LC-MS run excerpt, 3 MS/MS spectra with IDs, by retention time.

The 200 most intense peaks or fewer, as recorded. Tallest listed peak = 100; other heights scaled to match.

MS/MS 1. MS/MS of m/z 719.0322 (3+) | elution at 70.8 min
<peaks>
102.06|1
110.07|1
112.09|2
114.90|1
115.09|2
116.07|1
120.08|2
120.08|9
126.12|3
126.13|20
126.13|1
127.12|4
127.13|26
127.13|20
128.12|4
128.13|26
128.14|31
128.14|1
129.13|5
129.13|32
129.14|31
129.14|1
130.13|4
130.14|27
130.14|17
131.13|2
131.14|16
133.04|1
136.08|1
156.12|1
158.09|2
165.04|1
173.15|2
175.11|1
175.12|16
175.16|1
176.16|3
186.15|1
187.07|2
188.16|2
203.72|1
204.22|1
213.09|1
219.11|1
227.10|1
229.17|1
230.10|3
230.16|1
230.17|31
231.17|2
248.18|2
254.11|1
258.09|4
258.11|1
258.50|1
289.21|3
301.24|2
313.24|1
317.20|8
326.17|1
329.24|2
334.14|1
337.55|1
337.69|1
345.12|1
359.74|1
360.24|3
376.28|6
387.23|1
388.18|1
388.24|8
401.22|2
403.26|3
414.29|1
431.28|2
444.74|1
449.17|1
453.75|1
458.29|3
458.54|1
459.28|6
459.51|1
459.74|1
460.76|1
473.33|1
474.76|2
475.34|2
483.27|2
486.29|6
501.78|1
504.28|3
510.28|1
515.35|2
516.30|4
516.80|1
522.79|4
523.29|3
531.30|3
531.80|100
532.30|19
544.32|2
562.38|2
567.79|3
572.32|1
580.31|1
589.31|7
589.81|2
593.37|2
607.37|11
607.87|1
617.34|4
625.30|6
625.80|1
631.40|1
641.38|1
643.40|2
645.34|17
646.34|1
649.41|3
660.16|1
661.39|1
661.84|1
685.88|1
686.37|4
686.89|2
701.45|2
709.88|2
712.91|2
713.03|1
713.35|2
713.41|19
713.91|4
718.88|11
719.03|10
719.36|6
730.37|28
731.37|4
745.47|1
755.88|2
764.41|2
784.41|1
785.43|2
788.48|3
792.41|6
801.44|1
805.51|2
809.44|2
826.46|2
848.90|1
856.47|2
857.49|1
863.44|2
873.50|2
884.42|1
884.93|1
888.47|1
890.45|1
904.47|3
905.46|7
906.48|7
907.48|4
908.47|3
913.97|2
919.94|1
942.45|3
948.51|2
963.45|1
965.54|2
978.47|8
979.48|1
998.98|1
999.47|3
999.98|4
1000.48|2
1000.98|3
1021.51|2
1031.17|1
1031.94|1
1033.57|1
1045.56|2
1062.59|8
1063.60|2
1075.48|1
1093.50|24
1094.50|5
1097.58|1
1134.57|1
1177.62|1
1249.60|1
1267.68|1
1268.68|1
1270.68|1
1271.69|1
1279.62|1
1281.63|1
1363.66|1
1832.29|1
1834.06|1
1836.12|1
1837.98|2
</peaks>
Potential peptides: {"[+229.1629]-SAAGEFADDPC[+57.0215]SSVK[+229.1629]R": 0.99}
Modifications: a TMT 6/10/11-plex tag on the N-terminus, carbamidomethylation on C11 and a TMT 6/10/11-plex tag on K15 | Theoretical neutral mass: 2154.0781 Da | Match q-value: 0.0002 | Protein: Catenin alpha-1 (Ctnna1, P26231) | Protein positions: 106-121 | Neutral mass: 2154.075 Da
Annotation: Imm-E (102.06); Imm-R-NH3 (112.09); Imm-F (120.08); tag reporter (126.12); tag reporter (126.13); tag reporter (126.13); tag reporter (127.12); tag reporter (127.13); tag reporter (127.13); tag reporter (128.12); tag reporter (128.13); tag reporter (128.14); tag reporter (128.14); tag reporter (129.13); tag reporter (129.13); tag reporter (129.14); tag reporter (129.14); tag reporter (130.13); tag reporter (130.14); tag reporter (130.14); tag reporter (131.13); tag reporter (131.14); Imm-C(cam) (133.04); y1-NH3 (158.09); y1 (175.12); internal GE (187.07); internal DP (213.09); internal FA (219.11); internal PC[+57.0215]-CO (230.10); whole tag (230.17); whole tag+i (231.17); internal PC[+57.0215] (258.09); internal AGE (258.11); a1 (289.21); b1 (317.20); internal GEF (334.14); internal PC[+57.0215]S (345.12); y4²⁺ (359.74); a2 (360.24); b2 (388.24); y5²⁺ (403.26); a3 (431.28); internal FADD (449.17); b3 (459.28); y6-NH3²⁺ (474.76); y6²⁺ (483.27); y2-NH3 (515.35); b4 (516.30); y7-H2O²⁺ (522.79); y7-NH3²⁺ (523.29); y7²⁺ (531.80); y7²⁺+i (532.30); y8-H2O²⁺ (580.31); y8²⁺ (589.31); y8²⁺+i (589.81); a5 (617.34); internal SSVK[+229.1629] (631.40); b5 (645.34); b5+i (646.34); y4-NH3 (701.45); precursor-H2O³⁺ (713.03); precursor-NH3³⁺ (713.35); precursor³⁺ (719.03); precursor³⁺+i (719.36); y11²⁺ (755.88); a6 (764.41); y5-NH3 (788.48); b6 (792.41); y5 (805.51); y13²⁺ (848.90); b7 (863.44); y14²⁺ (884.42); y14²⁺+i (884.93); y15²⁺ (919.94); y6-NH3 (948.51); y6 (965.54); b8 (978.47); b8+i (979.48); y7-NH3 (1045.56); y7 (1062.59); y7+i (1063.60); b9-H2O (1075.48); b9 (1093.50); b9+i (1094.50); y8 (1177.62)

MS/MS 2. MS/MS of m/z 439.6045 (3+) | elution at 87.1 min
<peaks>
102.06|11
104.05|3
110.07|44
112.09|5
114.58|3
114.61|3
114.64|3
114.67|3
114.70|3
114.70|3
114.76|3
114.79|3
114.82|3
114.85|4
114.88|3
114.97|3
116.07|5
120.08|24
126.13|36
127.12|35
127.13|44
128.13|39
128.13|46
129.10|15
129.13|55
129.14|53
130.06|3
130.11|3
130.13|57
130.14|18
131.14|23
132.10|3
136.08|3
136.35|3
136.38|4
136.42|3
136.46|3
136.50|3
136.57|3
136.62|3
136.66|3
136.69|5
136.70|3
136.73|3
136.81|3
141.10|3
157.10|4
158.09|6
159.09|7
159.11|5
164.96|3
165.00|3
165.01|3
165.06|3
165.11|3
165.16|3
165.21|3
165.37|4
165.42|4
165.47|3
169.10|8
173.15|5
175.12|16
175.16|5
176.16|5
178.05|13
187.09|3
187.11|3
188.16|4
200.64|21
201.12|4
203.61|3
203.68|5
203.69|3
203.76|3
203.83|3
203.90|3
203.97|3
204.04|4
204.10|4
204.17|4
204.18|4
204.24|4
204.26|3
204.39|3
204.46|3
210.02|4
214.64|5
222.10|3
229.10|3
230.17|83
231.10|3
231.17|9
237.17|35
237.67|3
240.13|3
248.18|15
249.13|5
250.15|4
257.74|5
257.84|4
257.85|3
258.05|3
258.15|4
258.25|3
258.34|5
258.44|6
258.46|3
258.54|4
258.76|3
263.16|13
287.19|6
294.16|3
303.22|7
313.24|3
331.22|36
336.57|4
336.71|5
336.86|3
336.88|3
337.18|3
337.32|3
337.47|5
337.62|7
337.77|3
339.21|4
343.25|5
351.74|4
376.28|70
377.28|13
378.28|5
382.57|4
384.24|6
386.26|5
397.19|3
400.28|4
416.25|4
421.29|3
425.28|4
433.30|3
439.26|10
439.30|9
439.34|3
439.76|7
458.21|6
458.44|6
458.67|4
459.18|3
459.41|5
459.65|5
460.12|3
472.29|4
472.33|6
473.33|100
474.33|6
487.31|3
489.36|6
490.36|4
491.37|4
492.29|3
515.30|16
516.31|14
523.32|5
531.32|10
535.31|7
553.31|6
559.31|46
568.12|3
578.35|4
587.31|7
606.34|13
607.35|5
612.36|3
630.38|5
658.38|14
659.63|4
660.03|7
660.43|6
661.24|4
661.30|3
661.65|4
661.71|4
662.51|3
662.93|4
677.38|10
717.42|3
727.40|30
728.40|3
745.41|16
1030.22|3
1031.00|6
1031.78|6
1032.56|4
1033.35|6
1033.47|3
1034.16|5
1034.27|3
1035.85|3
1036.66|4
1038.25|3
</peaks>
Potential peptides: {"[+229.1629]-TPMVSVPK[+229.1629]": 0.98}
Modifications: a TMT 6/10/11-plex tag on the N-terminus and a TMT 6/10/11-plex tag on K8 | Theoretical neutral mass: 1315.7939 Da | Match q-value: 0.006 | Protein: Oxysterol-binding protein-related protein 8 (Osbpl8, B9EJ86) | Protein positions: 774-781 | Neutral mass: 1315.792 Da
Annotation: Imm-M (104.05); tag reporter (126.13); tag reporter (127.12); tag reporter (127.13); tag reporter (128.13); tag reporter (128.13); tag reporter (129.13); tag reporter (129.14); tag reporter (130.13); tag reporter (130.14); tag reporter (131.14); whole tag (230.17); whole tag+i (231.17); y2²⁺ (237.17); y2²⁺+i (237.67); a1 (303.22); b1 (331.22); y1 (376.28); y1+i (377.28); y1+2i (378.28); a2 (400.28); y2 (473.33); y2+i (474.33); a3 (531.32); b3 (559.31); a4 (630.38); b4 (658.38); a5 (717.42); b5-H2O (727.40); b5-H2O+i (728.40); b5 (745.41)

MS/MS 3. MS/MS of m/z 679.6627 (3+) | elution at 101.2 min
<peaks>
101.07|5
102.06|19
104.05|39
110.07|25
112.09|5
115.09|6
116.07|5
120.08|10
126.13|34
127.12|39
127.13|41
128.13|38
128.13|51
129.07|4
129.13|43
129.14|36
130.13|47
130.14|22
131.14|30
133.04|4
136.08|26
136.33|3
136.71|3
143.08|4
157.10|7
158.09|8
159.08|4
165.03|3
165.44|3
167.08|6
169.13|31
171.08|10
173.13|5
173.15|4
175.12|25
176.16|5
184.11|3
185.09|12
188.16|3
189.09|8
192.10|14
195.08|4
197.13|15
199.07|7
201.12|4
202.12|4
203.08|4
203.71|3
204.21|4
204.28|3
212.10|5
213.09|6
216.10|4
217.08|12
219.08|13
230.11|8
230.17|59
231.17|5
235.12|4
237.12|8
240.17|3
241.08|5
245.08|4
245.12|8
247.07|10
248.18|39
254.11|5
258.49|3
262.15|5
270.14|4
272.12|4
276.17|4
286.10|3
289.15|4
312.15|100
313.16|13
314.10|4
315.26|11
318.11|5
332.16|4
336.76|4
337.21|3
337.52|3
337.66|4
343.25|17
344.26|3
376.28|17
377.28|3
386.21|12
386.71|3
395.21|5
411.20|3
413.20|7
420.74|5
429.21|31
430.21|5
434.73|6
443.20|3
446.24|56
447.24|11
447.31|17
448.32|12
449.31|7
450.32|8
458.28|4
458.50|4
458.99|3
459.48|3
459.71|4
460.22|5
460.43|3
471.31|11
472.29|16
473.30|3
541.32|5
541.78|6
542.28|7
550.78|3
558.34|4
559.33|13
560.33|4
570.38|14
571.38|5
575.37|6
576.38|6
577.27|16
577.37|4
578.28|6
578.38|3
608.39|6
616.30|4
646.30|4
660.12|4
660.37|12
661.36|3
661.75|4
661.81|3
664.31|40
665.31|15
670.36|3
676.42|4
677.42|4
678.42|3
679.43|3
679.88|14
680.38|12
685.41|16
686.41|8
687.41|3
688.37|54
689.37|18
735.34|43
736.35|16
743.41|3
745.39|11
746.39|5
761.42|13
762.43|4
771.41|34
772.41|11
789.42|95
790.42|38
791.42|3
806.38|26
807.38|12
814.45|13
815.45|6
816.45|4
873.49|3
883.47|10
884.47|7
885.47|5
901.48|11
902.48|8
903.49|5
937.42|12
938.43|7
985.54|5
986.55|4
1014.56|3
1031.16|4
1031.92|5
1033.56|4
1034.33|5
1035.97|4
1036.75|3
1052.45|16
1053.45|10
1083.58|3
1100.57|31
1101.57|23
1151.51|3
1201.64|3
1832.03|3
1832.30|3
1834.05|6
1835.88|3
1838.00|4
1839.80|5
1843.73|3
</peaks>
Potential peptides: {"[+229.1629]-IESETPVDMAASMPSSR": 0.99}
Modifications: a TMT 6/10/11-plex tag on the N-terminus | Theoretical neutral mass: 2035.9757 Da | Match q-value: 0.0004 | Protein: AF4/FMR2 family member 4 (Aff4, Q9ESC8) | Protein positions: 579-595 | Neutral mass: 2035.966 Da
Annotation: Imm-E (102.06); Imm-M (104.05); Imm-R-NH3 (112.09); internal AA-CO (115.09); tag reporter (126.13); tag reporter (127.12); tag reporter (127.13); tag reporter (128.13); tag reporter (128.13); tag reporter (129.13); tag reporter (129.14); tag reporter (130.13); tag reporter (130.14); tag reporter (131.14); internal AA (143.08); internal PS-CO (157.10); y1-NH3 (158.09); internal AS (159.08); internal PS-H2O (167.08); internal PV-CO (169.13); y1 (175.12); internal PS (185.09); internal ES-CO (189.09); internal PV (197.13); internal ES-H2O (199.07); internal MA (203.08); internal AAS-H2O (212.10); internal ES (217.08); internal SM (219.08); internal AAS (230.11); whole tag (230.17); whole tag+i (231.17); y2-NH3 (245.12); internal DM (247.07); internal PSS-H2O (254.11); y2 (262.15); internal PSS (272.12); internal PVD (312.15); internal PVD+i (313.16); a1 (315.26); internal DMA (318.11); y3-NH3 (332.16); b1 (343.25); b1+i (344.26); internal TPVD (413.20); y4-NH3 (429.21); y4-NH3+i (430.21); internal PVDM (443.20); y4 (446.24); y4+i (447.24); b2 (472.29); b2+i (473.30); b3-H2O (541.32); b3 (559.33); b3+i (560.33); y5 (577.27); y5+i (578.28); y6-H2O (646.30); a4 (660.37); y6 (664.31); y6+i (665.31); b4-H2O (670.36); b4 (688.37); b4+i (689.37); y7 (735.34); y7+i (736.35); a5 (761.42); a5+i (762.43); b5-H2O (771.41); b5-H2O+i (772.41); b5 (789.42); b5+i (790.42); b5+2i (791.42); y8 (806.38); y8+i (807.38); y9 (937.42); y9+i (938.43); b7 (985.54); b7+i (986.55); y10 (1052.45); y10+i (1053.45); b8 (1100.57); b8+i (1101.57); y11 (1151.51)

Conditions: This sample is of Mus musculus origin. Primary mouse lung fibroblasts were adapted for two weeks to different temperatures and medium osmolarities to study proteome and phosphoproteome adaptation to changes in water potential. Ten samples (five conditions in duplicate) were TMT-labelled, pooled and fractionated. Conditions of this sample: material: primary lung fibroblasts; tmt channels: control, hypoosmotic, hyperosmotic, low temperature, high temperature (duplicates) mixed in one run. Peptides were generated by digestion with trypsin. Which instrument and fragmentation? Q Exactive and HCD.